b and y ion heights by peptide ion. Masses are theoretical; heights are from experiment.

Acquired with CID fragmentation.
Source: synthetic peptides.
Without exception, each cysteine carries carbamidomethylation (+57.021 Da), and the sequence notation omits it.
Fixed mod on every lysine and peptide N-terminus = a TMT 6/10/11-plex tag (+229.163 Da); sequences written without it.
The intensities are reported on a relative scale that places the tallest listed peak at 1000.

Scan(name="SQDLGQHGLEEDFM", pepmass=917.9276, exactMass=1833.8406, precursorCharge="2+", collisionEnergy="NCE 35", mass_to_charge=np.array([445.261, 489.205, 498.259, 526.770, 560.288, 583.312, 638.287, 647.833, 670.239, 673.372, 712.354, 730.393, 759.830, 769.868, 783.323, 840.344, 843.402, 858.452, 977.403, 995.511, 1052.532, 1162.483, 1165.616, 1275.567, 1294.659]), intensity=np.array([29, 29, 58, 159, 304, 101, 43, 261, 116, 101, 217, 58, 29, 1000, 29, 58, 435, 333, 130, 188, 58, 43, 72, 116, 29]), label=["b(2)", "y(8)++", "b(7)++", "b(8)++", "b(3)", "b(9)++", "y(11)++", "b(10)++", "y(5)", "b(4)", "b(11)++", "b(5)", "y(13)++", "b(12)++", "y(6)", "y(7)", "b(13)++", "b(6)", "y(8)", "b(7)", "b(8)", "y(10)", "b(9)", "y(11)", "b(10)"])

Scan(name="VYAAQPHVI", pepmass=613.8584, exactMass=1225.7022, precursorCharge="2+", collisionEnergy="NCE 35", mass_to_charge=np.array([329.239, 368.229, 465.282, 492.302, 498.777, 548.311, 563.339, 593.341, 634.376, 735.415, 762.435, 898.478, 996.546]), intensity=np.array([10, 10, 140, 10, 1000, 990, 20, 10, 30, 10, 370, 10, 20]), label=["b(1)", "y(3)", "y(4)", "b(2)", "b(7)++", "b(8)++", "b(3)", "y(5)", "b(4)", "y(7)", "b(5)", "y(8)", "b(7)"])

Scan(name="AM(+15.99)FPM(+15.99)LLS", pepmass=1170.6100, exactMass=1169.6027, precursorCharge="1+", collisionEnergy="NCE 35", mass_to_charge=np.array([448.243, 576.306, 595.311, 692.364, 723.375, 839.399, 870.410, 952.483, 1065.567]), intensity=np.array([80, 50, 290, 20, 30, 40, 30, 250, 1000]), label=["b(2)", "y(5)", "b(3)", "b(4)", "y(6)", "b(5)", "y(7)", "b(6)", "b(7)"])

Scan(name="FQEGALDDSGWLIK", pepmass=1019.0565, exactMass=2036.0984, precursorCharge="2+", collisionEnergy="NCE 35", mass_to_charge=np.array([376.276, 377.239, 489.360, 505.297, 602.444, 634.340, 638.361, 673.880, 691.361, 762.398, 788.523, 830.941, 845.545, 875.482, 932.577, 990.509, 1047.604, 1105.536, 1162.631, 1192.568, 1249.590, 1275.715, 1346.752, 1403.773, 1435.669, 1532.816, 1548.753, 1660.874, 1661.837]), intensity=np.array([350, 110, 190, 170, 180, 280, 10, 20, 130, 410, 130, 20, 100, 390, 980, 1000, 730, 760, 370, 50, 110, 130, 70, 260, 90, 80, 140, 30, 240]), label=["y(1)", "b(1)", "y(2)", "b(2)", "y(3)", "b(3)", "y(9)++", "y(10)++", "b(4)", "b(5)", "y(4)", "y(13)++", "y(5)", "b(6)", "y(6)", "b(7)", "y(7)", "b(8)", "y(8)", "b(9)", "b(10)", "y(9)", "y(10)", "y(11)", "b(11)", "y(12)", "b(12)", "y(13)", "b(13)"])

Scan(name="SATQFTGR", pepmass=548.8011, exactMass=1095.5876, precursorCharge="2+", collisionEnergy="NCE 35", mass_to_charge=np.array([175.119, 232.140, 304.661, 317.202, 333.188, 388.239, 390.704, 480.257, 489.287, 608.315, 617.346, 709.363, 764.414, 780.400, 865.462, 922.483]), intensity=np.array([190, 50, 20, 230, 80, 180, 20, 130, 280, 200, 1000, 210, 770, 370, 370, 380]), label=["y(1)", "y(2)", "y(5)++", "b(1)", "y(3)", "b(2)", "y(7)++", "y(4)", "b(3)", "y(5)", "b(4)", "y(6)", "b(5)", "y(7)", "b(6)", "b(7)"])

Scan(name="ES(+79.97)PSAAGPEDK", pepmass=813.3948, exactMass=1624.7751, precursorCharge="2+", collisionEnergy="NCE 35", mass_to_charge=np.array([359.213, 376.276, 491.303, 526.211, 550.793, 710.296, 717.398, 774.419, 781.333, 845.457, 852.370, 909.392, 916.494, 1003.526, 1100.578, 1135.487, 1250.514, 1267.577]), intensity=np.array([110, 300, 60, 240, 10, 30, 130, 350, 280, 220, 170, 50, 130, 20, 1000, 40, 190, 20]), label=["b(1)", "y(1)", "y(2)", "b(2)", "y(9)++", "b(4)", "y(4)", "y(5)", "b(5)", "y(6)", "b(6)", "b(7)", "y(7)", "y(8)", "y(9)", "b(9)", "b(10)", "y(10)"])